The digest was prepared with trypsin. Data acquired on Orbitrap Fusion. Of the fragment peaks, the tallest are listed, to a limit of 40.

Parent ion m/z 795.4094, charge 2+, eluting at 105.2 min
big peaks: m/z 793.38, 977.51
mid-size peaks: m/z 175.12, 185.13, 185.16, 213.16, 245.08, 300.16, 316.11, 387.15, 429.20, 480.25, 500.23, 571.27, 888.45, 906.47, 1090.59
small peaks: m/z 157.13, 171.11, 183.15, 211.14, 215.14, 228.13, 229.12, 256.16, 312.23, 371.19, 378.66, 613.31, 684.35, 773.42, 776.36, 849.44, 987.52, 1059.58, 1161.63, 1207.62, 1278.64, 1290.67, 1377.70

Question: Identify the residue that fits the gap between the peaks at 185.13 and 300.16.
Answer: Subtraction gives 115.03, which matches the residue mass of aspartate (D) (115.03).

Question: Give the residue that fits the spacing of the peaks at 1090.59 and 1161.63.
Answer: Observed 71.04, residue mass 71.04, matched to alanine (A).

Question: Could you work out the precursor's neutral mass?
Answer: 1588.804 Da = 2 × (m/z − 1.00728).

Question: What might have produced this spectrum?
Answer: ALDEAIALPTDFSAR (confidence 0.99)

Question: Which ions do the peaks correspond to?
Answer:
- a2, 157.13
- y1, 175.12
- internal-LP-CO, 183.15
- b2, 185.13
- internal-LP, 211.14
- internal-LD, 229.12
- internal-DE, 245.08
- internal-AIA, 256.16
- b3, 300.16
- internal-DEA, 316.11
- b4, 429.20
- y4, 480.25
- b5, 500.23
- b6, 613.31
- b7, 684.35
- y7-NH3, 776.36
- y7, 793.38
- y8-H2O, 888.45
- y8, 906.47
- y9, 977.51
- y10, 1090.59
- y11, 1161.63
- y12, 1290.67

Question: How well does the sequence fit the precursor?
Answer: The error is -3.4 ppm, given a calculated m/z of 795.4121.

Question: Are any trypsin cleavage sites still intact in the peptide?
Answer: Count: 0.

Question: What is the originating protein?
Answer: Methylmalonyl-CoA mutase (SPO1105, Q5LUE9, Ruegeria pomeroyi), residues 354 to 368.